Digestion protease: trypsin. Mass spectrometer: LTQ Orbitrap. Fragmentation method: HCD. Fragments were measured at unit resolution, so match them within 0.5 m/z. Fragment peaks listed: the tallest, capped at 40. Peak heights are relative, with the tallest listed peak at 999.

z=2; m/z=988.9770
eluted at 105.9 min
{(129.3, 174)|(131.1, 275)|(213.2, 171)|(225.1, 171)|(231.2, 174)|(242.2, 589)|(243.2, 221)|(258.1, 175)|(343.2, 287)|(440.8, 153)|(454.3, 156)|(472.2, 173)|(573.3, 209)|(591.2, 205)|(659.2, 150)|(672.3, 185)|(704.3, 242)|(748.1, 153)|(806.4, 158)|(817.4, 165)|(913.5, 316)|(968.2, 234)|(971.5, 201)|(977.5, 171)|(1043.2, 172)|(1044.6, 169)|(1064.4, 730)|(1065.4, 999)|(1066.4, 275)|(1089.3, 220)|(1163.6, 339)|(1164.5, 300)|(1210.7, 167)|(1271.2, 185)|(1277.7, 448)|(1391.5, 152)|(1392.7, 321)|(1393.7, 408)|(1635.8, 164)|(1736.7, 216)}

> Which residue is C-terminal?
K (lysine).

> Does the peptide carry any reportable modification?
Yes. To report: carbamidomethylation on C10.

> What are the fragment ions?
591.2 → y5
704.3 → y6 +L
817.4 → y7 +L
977.5 → y8 +C[+57.0215]
1064.4 → y9 +S
1163.6 → y10 +V
1277.7 → y11 +N
1392.7 → y12 +D
242.2 → b2 +IQ
343.2 → b3 +T
472.2 → b4 +E
913.5 → b8
225.1 → b2-NH3
454.3 → b4-H2O
573.3 → y5-H2O or y10-H2O^2
1164.5 → y10 isotope

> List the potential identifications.
IQTELDNVSC[+57.0215]LLEDAEK
Assignment confidence: very strong, 99%
Alternatives: none in contention